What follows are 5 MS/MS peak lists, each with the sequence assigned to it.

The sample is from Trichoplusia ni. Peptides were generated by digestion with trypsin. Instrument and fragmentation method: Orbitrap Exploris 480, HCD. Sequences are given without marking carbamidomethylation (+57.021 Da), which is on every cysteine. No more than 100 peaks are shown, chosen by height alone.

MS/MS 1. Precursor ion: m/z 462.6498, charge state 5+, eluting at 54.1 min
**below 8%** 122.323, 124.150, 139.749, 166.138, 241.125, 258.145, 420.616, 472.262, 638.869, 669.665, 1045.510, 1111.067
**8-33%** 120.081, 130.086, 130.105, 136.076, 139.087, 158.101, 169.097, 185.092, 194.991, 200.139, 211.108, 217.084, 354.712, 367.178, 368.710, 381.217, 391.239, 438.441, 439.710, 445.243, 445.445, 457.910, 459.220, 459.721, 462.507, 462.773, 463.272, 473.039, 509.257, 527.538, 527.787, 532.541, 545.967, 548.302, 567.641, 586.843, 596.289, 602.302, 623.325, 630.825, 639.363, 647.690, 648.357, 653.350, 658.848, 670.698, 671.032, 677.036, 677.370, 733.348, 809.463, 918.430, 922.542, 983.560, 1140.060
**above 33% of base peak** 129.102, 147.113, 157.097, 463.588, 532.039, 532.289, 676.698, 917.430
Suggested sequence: SPPSQLRNLLSAKPSHSTSSSK
Chance of being right: 99%
Theoretical neutral mass: 2308.2135 Da
Matched intensity: 44%
Backbone bonds with an ion: 11 of 21
Protein: Uncharacterized protein LOC113491731 isoform X1 (LOC113491731, A0A7E5V8R6)
Measured neutral mass: 2308.213 Da
Ions assigned: 129.102 (y(1)-18) | 130.086 (y(1)-17) | 130.105 (y(1)-18 13C) | 147.113 (y(1)) | 157.097 (a(2)) | 158.101 (a(2) 13C) | 185.092 (b(2)) | 367.178 (y(7)^2+) | 445.243 (y(21)^5+) | 445.445 (y(21)^5+ 13C) | 459.220 (y(9)^2+) | 459.721 (y(9)^2+ 13C) | 509.257 (y(5)) | 596.289 (y(6)) | 602.302 (y(12)^2+) | 647.690 (y(18)^3+) | 658.848 (y(13)^2+) | 676.698 (y(19)^3+) | 677.036 (y(19)^3+ 13C) | 677.370 (y(19)^3+ 13C2) | 733.348 (y(7)) | 917.430 (y(9)) | 918.430 (y(9) 13C)

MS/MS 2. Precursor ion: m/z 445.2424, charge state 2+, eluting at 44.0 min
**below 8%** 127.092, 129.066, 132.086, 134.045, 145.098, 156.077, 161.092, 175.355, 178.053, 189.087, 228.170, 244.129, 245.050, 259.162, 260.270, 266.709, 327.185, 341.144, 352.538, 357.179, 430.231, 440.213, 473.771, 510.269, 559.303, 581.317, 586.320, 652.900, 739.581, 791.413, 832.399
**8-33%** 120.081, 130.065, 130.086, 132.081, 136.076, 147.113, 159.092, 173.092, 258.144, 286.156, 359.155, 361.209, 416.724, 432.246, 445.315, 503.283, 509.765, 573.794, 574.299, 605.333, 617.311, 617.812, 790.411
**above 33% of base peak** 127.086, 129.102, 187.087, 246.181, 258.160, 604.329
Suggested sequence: VWTAADVK
Chance of being right: 99%
Theoretical neutral mass: 888.4705 Da
Matched intensity: 53%
Backbone bonds with an ion: 7 of 7
Protein: Uncharacterized protein LOC113496067 (LOC113496067, A0A7E5VRR3)
Measured neutral mass: 888.470 Da
Ions assigned: 129.102 (y(1)-18) | 130.086 (y(1)-17) | 145.098 (int(TA-28)) | 147.113 (y(1)) | 159.092 (Imm-W) | 173.092 (int(TA)) | 228.170 (y(2)-18) | 244.129 (int(TAA)) | 246.181 (y(2)) | 258.160 (a(2)) | 259.162 (a(2) 13C) | 286.156 (b(2)) | 357.179 (int(AADV)) | 359.155 (int(TAAD)) | 361.209 (y(3)) | 432.246 (y(4)) | 503.283 (y(5)) | 586.320 (y(6)-18) | 604.329 (y(6)) | 605.333 (y(6) 13C) | 790.411 (y(7)) | 791.413 (y(7) 13C)

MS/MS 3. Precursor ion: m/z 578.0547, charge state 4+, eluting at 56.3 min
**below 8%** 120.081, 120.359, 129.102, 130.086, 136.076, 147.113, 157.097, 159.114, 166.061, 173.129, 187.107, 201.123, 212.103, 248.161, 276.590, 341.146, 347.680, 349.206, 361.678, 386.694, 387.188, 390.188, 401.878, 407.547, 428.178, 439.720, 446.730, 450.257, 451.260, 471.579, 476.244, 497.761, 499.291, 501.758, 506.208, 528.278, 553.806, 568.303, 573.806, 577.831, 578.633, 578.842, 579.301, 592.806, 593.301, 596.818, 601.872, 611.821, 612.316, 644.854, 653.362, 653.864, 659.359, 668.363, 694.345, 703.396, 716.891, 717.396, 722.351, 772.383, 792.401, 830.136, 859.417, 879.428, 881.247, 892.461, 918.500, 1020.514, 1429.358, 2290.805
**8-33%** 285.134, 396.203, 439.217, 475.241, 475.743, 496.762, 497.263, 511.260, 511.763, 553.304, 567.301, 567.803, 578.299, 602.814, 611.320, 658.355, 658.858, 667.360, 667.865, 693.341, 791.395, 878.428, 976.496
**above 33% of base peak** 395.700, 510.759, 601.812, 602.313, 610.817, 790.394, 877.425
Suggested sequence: FHSRGHGLGAISLVSPNETTTK
Chance of being right: 99%
Theoretical neutral mass: 2308.1924 Da
Matched intensity: 84%
Backbone bonds with an ion: 16 of 21
Protein: Small ribosomal subunit protein mS23 (LOC113491881, A0A7E5V9B4)
Measured neutral mass: 2308.190 Da
Ions assigned: 120.081 (Imm-F) | 129.102 (y(1)-18) | 130.086 (y(1)-17) | 147.113 (y(1)) | 159.114 (int(VS-28)) | 173.129 (int(IS-28)) | 187.107 (int(VS)) | 201.123 (int(IS)) | 212.103 (int(PN)) | 248.161 (y(2)) | 285.134 (b(2)) | 341.146 (int(PNE)) | 349.206 (y(3)) | 361.678 (b(6)^2+) | 386.694 (y(7)-18^2+) | 387.188 (y(7)-17^2+) | 390.188 (b(7)^2+) | 395.700 (y(7)^2+) | 396.203 (y(7)^2+ 13C) | 407.547 (b(12)^3+) | 428.178 (int(SPNE)) | 439.217 (y(8)^2+) | 439.720 (y(8)^2+ 13C) | 446.730 (b(8)^2+) | 450.257 (y(4)) | 451.260 (y(4) 13C) | 475.241 (b(9)^2+) | 475.743 (b(9)^2+ 13C) | 476.244 (b(9)^2+ 13C2) | 501.758 (b(10)-18^2+) | 510.759 (b(10)^2+) | 511.260 (b(10)^2+ 13C) | 511.763 (b(10)^2+ 13C2) | 567.301 (b(11)^2+) | 567.803 (b(11)^2+ 13C) | 568.303 (b(11)^2+ 13C2) | 601.812 (b(12)-18^2+) | 602.313 (b(12)-18^2+ 13C) | 602.814 (b(12)-18^2+ 13C2) | 610.817 (b(12)^2+) | 611.320 (b(12)^2+ 13C) | 611.821 (b(12)^2+ 13C2) | 658.355 (b(13)-18^2+) | 658.858 (b(13)-18^2+ 13C) | 659.359 (b(13)-18^2+ 13C2) | 667.360 (b(13)^2+) | 667.865 (b(13)^2+ 13C) | 668.363 (b(13)^2+ 13C2) | 693.341 (y(6)) | 694.345 (y(6) 13C) | 716.891 (b(14)^2+) | 717.396 (b(14)^2+ 13C) | 722.351 (b(6)) | 772.383 (y(7)-18) | 790.394 (y(7)) | 791.395 (y(7) 13C) | 792.401 (y(7) 13C2) | 859.417 (y(8)-18) | 877.425 (y(8)) | 878.428 (y(8) 13C) | 879.428 (y(8) 13C2) | 892.461 (b(8)) | 976.496 (y(9)) | 1020.514 (b(10))

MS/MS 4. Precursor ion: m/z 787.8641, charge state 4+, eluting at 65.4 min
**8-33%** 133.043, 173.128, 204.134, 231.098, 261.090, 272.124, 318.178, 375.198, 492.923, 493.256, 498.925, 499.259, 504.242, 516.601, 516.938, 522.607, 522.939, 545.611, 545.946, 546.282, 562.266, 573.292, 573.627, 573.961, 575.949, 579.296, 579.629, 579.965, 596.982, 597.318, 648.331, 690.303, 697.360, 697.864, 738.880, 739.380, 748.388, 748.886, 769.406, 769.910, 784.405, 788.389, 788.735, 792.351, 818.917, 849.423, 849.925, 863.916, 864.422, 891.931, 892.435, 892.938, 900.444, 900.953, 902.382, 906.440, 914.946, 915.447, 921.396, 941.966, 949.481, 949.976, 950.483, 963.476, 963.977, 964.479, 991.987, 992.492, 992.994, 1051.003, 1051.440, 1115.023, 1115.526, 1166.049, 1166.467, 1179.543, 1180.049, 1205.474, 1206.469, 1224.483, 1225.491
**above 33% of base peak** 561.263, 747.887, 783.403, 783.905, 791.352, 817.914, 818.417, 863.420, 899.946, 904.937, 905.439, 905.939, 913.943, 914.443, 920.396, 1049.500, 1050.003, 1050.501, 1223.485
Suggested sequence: SERGPPHMRVFVTACTVGDMETEGEGNGK
Chance of being right: 99%
Theoretical neutral mass: 3147.4172 Da
Matched intensity: 71%
Backbone bonds with an ion: 16 of 28
Protein: Double-stranded RNA-binding protein Staufen homolog 2 (LOC113496517, A0A7E5VTG6)
Measured neutral mass: 3147.427 Da
Ions assigned: 133.043 (Imm-C(cam)) | 204.134 (y(2)) | 231.098 (int(ET)) | 261.090 (int(ME)) | 272.124 (int(VGD)) | 318.178 (y(3)) | 375.198 (y(4)) | 498.925 (b(13)^3+) | 499.259 (b(13)^3+ 13C) | 504.242 (y(5)) | 522.607 (b(14)^3+) | 522.939 (b(14)^3+ 13C) | 561.263 (y(6)) | 562.266 (y(6) 13C) | 575.949 (b(15)^3+) | 690.303 (y(7)) | 697.360 (b(12)^2+) | 697.864 (b(12)^2+ 13C) | 738.880 (b(13)-18^2+) | 739.380 (b(13)-18^2+ 13C) | 747.887 (b(13)^2+) | 748.388 (b(13)^2+ 13C) | 748.886 (b(13)^2+ 13C2) | 783.403 (b(14)^2+) | 783.905 (b(14)^2+ 13C) | 784.405 (b(14)^2+ 13C2) | 791.352 (y(8)) | 792.351 (y(8) 13C) | 863.420 (b(15)^2+) | 863.916 (b(15)^2+ 13C) | 864.422 (b(15)^2+ 13C2) | 902.382 (y(9)-18) | 904.937 (b(16)-18^2+) | 905.439 (b(16)-18^2+ 13C) | 905.939 (b(16)-18^2+ 13C2) | 906.440 (b(16)-18^2+ 13C3) | 913.943 (b(16)^2+) | 914.443 (b(16)^2+ 13C) | 914.946 (b(16)^2+ 13C2) | 915.447 (b(16)^2+ 13C3) | 920.396 (y(9)) | 921.396 (y(9) 13C) | 963.476 (b(17)^2+) | 963.977 (b(17)^2+ 13C) | 964.479 (b(17)^2+ 13C2) | 991.987 (b(18)^2+) | 992.492 (b(18)^2+ 13C) | 992.994 (b(18)^2+ 13C2) | 1049.500 (b(19)^2+) | 1050.003 (b(19)^2+ 13C) | 1050.501 (b(19)^2+ 13C2) | 1051.003 (b(19)^2+ 13C3) | 1051.440 (y(10)) | 1115.023 (b(20)^2+) | 1115.526 (b(20)^2+ 13C) | 1166.467 (y(11)) | 1179.543 (b(21)^2+) | 1180.049 (b(21)^2+ 13C) | 1205.474 (y(12)-18) | 1206.469 (y(12)-18 13C) | 1223.485 (y(12)) | 1224.483 (y(12) 13C) | 1225.491 (y(12) 13C2)

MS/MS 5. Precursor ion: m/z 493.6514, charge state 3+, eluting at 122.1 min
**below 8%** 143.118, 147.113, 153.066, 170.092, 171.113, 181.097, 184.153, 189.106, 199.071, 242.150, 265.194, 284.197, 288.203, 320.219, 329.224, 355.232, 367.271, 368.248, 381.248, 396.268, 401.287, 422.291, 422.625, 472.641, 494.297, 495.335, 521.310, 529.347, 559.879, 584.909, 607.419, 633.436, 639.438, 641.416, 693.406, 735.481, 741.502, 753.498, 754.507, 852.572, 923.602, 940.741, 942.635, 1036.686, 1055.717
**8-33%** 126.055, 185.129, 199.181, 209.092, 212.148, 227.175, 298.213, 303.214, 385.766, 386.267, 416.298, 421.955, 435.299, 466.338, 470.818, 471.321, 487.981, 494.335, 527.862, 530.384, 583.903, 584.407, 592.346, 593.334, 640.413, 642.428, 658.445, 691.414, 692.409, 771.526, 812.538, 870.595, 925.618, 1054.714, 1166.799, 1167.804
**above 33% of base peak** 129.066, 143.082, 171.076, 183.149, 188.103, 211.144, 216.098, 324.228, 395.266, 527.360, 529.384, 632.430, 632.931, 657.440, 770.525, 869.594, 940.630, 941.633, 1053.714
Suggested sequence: NTPLLAVLQLLRK
Chance of being right: 99%
Theoretical neutral mass: 1477.9344 Da
Matched intensity: 83%
Backbone bonds with an ion: 11 of 12
Protein: Transcription initiation factor TFIID subunit 5 (LOC113506436, A0A7E5WY38)
Measured neutral mass: 1477.932 Da
Ions assigned: 143.118 (int(AV-28)) | 147.113 (y(1)) | 171.113 (int(AV)) | 183.149 (int(PL-28)) | 184.153 (int(PL-28) 13C) | 185.129 (int(LA)) | 188.103 (a(2)) | 189.106 (a(2) 13C) | 199.071 (b(2)-17) | 199.181 (int(LL-28)) | 211.144 (int(PL)) | 212.148 (int(PL) 13C) | 216.098 (b(2)) | 227.175 (int(LL)) | 242.150 (int(LQ)) | 265.194 (y(4)^2+) | 284.197 (int(LAV)) | 298.213 (int(LLA)) | 303.214 (y(2)) | 324.228 (int(PLL)) | 329.224 (y(5)^2+) | 355.232 (int(LQL)) | 385.766 (y(6)^2+) | 386.267 (y(6)^2+ 13C) | 395.266 (int(PLLA)) | 396.268 (int(PLLA) 13C) | 416.298 (y(3)) | 421.955 (y(11)^3+) | 422.291 (y(11)^3+ 13C) | 422.625 (y(11)^3+ 13C2) | 435.299 (y(7)^2+) | 470.818 (y(8)^2+) | 471.321 (y(8)^2+ 13C) | 487.981 (prec-17^3+) | 494.335 (int(PLLAV)) | 495.335 (int(PLLAV) 13C) | 521.310 (b(5)-18) | 527.360 (y(9)^2+) | 527.862 (y(9)^2+ 13C) | 529.384 (y(4)) | 530.384 (y(4) 13C) | 583.903 (y(10)^2+) | 584.407 (y(10)^2+ 13C) | 584.909 (y(10)^2+ 13C2) | 592.346 (b(6)-18) | 593.334 (b(6)-17) | 607.419 (int(PLLAVL)) | 632.430 (y(11)^2+) | 632.931 (y(11)^2+ 13C) | 633.436 (y(11)^2+ 13C2) | 640.413 (y(5)-17) | 641.416 (y(5)-17 13C) | 657.440 (y(5)) | 658.445 (y(5) 13C) | 691.414 (b(7)-18) | 753.498 (y(6)-17) | 754.507 (y(6)-17 13C) | 770.525 (y(6)) | 771.526 (y(6) 13C) | 852.572 (y(7)-17) | 869.594 (y(7)) | 870.595 (y(7) 13C) | 923.602 (y(8)-17) | 940.630 (y(8)) | 941.633 (y(8) 13C) | 942.635 (y(8) 13C2) | 1036.686 (y(9)-17) | 1053.714 (y(9)) | 1054.714 (y(9) 13C) | 1055.717 (y(9) 13C2) | 1166.799 (y(10)) | 1167.804 (y(10) 13C)